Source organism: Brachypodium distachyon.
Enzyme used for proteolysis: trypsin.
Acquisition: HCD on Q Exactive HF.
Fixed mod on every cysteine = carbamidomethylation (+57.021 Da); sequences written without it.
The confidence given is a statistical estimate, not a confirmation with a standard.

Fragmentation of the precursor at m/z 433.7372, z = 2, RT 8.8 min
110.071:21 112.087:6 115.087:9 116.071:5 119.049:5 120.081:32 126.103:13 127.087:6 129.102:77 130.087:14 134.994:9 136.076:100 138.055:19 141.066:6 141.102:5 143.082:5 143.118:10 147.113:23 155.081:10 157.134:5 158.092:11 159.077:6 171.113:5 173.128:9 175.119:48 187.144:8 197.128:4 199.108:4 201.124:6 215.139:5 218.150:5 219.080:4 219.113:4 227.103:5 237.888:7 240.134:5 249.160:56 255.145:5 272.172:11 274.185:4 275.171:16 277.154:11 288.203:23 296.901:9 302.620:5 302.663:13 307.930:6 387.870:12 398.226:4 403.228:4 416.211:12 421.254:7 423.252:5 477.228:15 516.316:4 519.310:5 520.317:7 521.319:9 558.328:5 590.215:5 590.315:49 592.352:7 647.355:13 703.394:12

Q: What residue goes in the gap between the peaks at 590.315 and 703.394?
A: Observed difference: 113.079. Matching residue: leucine or isoleucine (L/I). Residue mass: 113.084.

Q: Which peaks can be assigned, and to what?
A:
147.11 y(1)
218.15 y(2)
275.17 y(3)
477.23 y(5)
590.32 y(6)
703.39 y(7)
277.15 b(2)
129.10 y(1)-H2O
130.09 y(1)-NH3
201.12 y(2)-NH3
249.16 a(2)
136.08 Y immonium

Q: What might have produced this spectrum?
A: YLLSN[Deamidated]GAK (0.98)